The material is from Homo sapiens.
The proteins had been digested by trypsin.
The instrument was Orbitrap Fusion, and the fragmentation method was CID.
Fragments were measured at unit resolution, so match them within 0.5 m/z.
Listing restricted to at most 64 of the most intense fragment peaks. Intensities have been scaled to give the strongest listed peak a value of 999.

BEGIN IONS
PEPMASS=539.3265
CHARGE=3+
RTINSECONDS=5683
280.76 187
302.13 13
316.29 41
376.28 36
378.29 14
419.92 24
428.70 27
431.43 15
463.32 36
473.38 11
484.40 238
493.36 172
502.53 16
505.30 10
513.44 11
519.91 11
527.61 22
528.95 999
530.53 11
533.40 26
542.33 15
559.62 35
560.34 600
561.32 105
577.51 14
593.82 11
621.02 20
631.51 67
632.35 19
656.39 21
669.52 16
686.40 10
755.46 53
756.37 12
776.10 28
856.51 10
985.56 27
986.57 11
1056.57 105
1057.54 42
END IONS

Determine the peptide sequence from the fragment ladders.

Neutral mass 1614.958 Da (precursor m/z 539.3265, 3+).

y ions: C-terminus first, starting mass water plus a proton (19.018):
y1 376.28: +357.26 = K(+229.16)
y2 463.32: +87.04 = S
y3 560.34: +97.02 = P
y4 631.51: +71.17 = A
From the last y ion to the intact peptide (MH+): 984.45 = a gap, not read here

Beginning at a proton (1.007), read the b ions from the N-terminus:
b? 656.39: +655.38 = a gap, not read here
b? 755.46: +99.07 = V
b? 856.51: +101.05 = T
b? 985.56: +129.05 = E
b? 1056.57: +71.01 = A
Last b ion to MH+ minus water: 541.38 = a gap, not read here

Result: [655.38 Da]VTEAPSK[TMT6plex], incomplete where a mass is shown.

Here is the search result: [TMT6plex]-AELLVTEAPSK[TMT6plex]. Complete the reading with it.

655.38 = [TMT6plex]-AELL (calculated 655.411)
Its calculated mass is 1614.960 Da, and the precursor gives 1614.958.

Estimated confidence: 0.99
Identified fragments: 528.95 = b8^2 | 560.34 = y3 | 484.40 = b7-H2O^2 | 280.76 = y3^2 | 493.36 = b7^2 | 1056.57 = b8 | 561.32 = y3 iso1 | 631.51 = y4 | 755.46 = b5 | 1057.54 = b8 iso1 | 316.29 = y4^2 | 463.32 = y2 | 376.28 = y1 | 428.70 = b6^2 | 985.56 = b7 | 533.40 = precursor-H2O^3 | 419.92 = b6-H2O^2 | 656.39 = b4 | 621.02 = b10^2 | 632.35 = y4 iso1 | 756.37 = b5 iso1 | 986.57 = b7 iso1 | 856.51 = b6